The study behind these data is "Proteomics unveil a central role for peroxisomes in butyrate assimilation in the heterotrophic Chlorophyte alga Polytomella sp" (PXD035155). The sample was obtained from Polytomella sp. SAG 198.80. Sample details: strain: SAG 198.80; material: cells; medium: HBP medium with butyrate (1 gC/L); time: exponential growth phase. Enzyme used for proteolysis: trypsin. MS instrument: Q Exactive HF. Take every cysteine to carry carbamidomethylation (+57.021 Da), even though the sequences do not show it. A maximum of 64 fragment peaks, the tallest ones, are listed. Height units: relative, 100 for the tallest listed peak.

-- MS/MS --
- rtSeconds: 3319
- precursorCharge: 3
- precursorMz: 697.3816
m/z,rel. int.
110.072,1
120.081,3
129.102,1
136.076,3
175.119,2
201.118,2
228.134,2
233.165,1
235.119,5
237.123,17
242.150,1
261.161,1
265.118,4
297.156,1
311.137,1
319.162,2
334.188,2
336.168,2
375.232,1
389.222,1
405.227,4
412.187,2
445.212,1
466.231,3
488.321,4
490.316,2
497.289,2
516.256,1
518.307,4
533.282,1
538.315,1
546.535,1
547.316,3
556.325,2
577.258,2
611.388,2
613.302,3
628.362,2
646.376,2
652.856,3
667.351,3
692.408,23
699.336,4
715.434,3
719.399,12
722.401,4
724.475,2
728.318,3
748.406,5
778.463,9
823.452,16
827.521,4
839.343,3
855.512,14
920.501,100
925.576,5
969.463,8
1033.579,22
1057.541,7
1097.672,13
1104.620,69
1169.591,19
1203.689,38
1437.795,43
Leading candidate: TYFLQPHVAIPMGFSILR
Certainty: 0.99
Not ruled out: none
Elemental formula: C100H152N24O23S
Calculated mass: 2089.1183 Da
Explained intensity: 73%
Backbone bonds with an ion: 11 of 17
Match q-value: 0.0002
Neutral mass: 2089.123 Da
Order taken from the database: T1-Y2, L4-Q5, P6-H7, G13-F14, S15-L17
Peak labels: 110.072 is imm H, 120.081 is imm F, 136.076 is imm Y, 175.119 is y1, 233.165 is internal-FL-CO, 235.119 is internal-PH, 237.123 is a2, 242.150 is internal-LQ, 261.161 is internal-FL, 265.118 is b2, 311.137 is internal-YF, 334.188 is internal-PHV, 405.227 is internal-PHVA, 412.187 is b3, 488.321 is y4, 518.307 is internal-PHVAI, 692.408 is y6, 719.399 is y13^2, 823.452 is y7, 920.501 is y8, 1033.579 is y9, 1057.541 is b9, 1104.620 is y10, 1203.689 is y11, 1437.795 is y13